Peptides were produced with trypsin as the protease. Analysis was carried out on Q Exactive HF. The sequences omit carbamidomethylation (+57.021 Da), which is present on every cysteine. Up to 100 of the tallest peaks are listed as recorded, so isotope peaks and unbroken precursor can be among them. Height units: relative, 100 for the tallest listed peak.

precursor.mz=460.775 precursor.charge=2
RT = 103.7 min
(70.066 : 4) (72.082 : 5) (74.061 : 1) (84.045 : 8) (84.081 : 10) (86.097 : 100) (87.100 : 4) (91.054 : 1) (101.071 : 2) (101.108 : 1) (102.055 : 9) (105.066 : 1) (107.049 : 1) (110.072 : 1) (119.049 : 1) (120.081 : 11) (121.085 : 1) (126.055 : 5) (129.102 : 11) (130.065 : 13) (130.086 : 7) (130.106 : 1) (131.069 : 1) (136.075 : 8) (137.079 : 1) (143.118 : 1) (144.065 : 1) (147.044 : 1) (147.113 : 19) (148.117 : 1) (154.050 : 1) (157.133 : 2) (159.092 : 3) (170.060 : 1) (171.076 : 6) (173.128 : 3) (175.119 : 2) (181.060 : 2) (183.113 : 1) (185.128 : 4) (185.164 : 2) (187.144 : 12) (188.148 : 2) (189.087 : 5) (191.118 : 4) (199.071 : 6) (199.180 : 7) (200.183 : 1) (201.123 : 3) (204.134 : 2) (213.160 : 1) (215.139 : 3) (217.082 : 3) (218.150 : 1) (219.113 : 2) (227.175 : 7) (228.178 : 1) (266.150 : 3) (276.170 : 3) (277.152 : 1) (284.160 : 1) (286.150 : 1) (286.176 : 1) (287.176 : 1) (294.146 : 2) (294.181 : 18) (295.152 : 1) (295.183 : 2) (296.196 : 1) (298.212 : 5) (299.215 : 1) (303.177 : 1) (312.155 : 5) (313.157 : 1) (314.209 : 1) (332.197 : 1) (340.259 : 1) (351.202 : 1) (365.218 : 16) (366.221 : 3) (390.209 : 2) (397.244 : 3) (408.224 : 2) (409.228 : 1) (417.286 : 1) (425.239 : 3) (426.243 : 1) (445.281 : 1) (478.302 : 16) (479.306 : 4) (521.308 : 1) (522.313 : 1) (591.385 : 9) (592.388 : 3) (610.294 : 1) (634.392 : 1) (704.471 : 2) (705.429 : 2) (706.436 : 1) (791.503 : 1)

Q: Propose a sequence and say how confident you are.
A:
- ESLLLAFK [99%]

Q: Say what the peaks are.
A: y1 = 147.113; y2 = 294.181; y3 = 365.218; y4 = 478.302; y5 = 591.385; y5++ = 296.196; y6 = 704.471; y7 = 791.503; b2 = 217.082; y1-H2O = 129.102; y1-NH3 = 130.086; y2-H2O = 276.170; y2-NH3 = 277.152; b2-H2O = 199.071; b3-H2O = 312.155; b4-H2O = 425.239; a1 = 102.055; a2 = 189.087; LA-CO internal = 157.133; SL-CO internal = 173.128; SL-H2O internal = 183.113; LA internal = 185.128; AF-CO internal = 191.118; LL-CO internal = 199.180; SL internal = 201.123; AF internal = 219.113; LL internal = 227.175; LLA internal = 298.212; SLL internal = 314.209; LAF internal = 332.197; LLL internal = 340.259; LLAF internal = 445.281; E-H2O immonium = 84.045; K-NH3 immonium = 84.081; L/I immonium = 86.097; K immonium = 101.108; F immonium = 120.081; L/I immonium 13C = 87.100; F immonium 13C = 121.085; y1-H2O 13C = 130.106; y1 13C = 148.117; LL-CO internal 13C = 200.183; LL internal 13C = 228.178; y2 13C = 295.183; LLA internal 13C = 299.215; b3-H2O 13C = 313.157; y3 13C = 366.221; b4-H2O 13C = 426.243; y4 13C = 479.306; y5 13C = 592.388

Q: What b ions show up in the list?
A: b2.

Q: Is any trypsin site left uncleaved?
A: No, none.

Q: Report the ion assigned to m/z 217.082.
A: The ion b2 gives the peak at m/z 217.082; it corresponds to the first 2 residues (ES), charge 1+.